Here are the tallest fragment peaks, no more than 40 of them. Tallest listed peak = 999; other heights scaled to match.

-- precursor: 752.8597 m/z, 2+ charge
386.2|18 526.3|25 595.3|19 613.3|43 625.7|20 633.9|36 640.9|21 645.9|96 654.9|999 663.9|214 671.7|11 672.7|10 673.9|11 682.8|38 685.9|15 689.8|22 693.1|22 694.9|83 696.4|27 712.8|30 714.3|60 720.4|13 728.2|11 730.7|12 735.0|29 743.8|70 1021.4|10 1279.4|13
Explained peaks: nothing assigned
Proposed peptides: unknown
Measured neutral mass: 1503.705 Da

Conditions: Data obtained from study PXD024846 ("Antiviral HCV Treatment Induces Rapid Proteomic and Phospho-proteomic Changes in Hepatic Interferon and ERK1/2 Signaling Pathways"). Biological source: Homo sapiens. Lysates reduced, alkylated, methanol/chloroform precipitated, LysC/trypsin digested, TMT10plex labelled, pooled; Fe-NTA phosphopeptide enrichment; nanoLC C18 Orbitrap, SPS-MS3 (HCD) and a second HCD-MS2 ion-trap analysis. Recorded for this sample: material: liver biopsy; clinical group: chronic hepatitis C virus infection; treatment: before and after direct-acting antiviral therapy mixed in TMT plex. Instrument used: Orbitrap Fusion. The fragment scans are low resolution (about ±0.5 m/z).